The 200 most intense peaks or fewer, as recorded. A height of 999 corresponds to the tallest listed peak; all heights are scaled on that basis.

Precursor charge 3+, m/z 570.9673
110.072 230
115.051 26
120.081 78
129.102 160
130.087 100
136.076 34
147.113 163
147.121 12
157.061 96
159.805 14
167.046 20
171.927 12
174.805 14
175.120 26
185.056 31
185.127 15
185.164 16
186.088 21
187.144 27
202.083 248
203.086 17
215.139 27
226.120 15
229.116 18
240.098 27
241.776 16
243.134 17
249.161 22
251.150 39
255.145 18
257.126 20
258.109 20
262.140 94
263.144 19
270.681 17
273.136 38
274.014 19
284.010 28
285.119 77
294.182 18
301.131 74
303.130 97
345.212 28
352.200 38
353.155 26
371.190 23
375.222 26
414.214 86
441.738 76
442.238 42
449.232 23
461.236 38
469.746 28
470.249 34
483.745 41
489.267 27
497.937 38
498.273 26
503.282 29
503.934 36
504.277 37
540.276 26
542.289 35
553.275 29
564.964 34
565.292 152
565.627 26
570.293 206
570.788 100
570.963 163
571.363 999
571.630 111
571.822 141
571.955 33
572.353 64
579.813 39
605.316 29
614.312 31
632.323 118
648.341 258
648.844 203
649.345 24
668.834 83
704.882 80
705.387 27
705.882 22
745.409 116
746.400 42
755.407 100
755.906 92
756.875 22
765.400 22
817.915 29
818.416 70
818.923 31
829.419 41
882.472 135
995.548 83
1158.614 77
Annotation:
147.113	y1
262.140	y2
375.222	y3
503.282	y4
632.323	y5
745.409	y6
882.472	y7
441.738	y7^2+
995.548	y8
1158.614	y9
579.813	y9^2+
648.341	y10^2+
704.882	y11^2+
755.407	y12^2+
202.083	b2
303.130	b3
553.275	b5
829.419	b7
483.745	b8^2+
668.834	b11^2+
129.102	y1-18
130.087	y1-17
614.312	y5-18
746.400	y12-18^2+
185.056	b2-17
285.119	b3-18
564.964	p-18^3+
565.292	p-17^3+
570.963	p^3+
187.144	internal TL-28
215.139	internal TL
229.116	internal LD
240.098	internal EQ-18
243.134	internal IE
251.150	internal LH
258.109	internal EQ
273.136	internal HY-28
301.131	internal HY
352.200	internal TLH
371.190	internal IEQ
414.214	internal LHY
110.072	immonium H
136.076	immonium Y
203.086	b2 13C
263.144	y2 13C
442.238	y7^2+ 13C
565.627	p-17^3+ 13C
648.844	y10^2+ 13C
649.345	y10^2+ 13C2
705.387	y11^2+ 13C
705.882	y11^2+ 13C2
755.906	y12^2+ 13C
Putative IDs:
* SNTLHYIHIEQLDK - almost certain
Formula: C76H119N21O24; Theoretical neutral mass: 1709.8737 Da; Share of listed intensity explained: 58%; Species: Homo sapiens; Measured neutral mass: 1709.880 Da; Order not shown by the fragments: S1-N2

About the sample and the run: Sample: Homo sapiens. MS/MS fragmentation: HCD.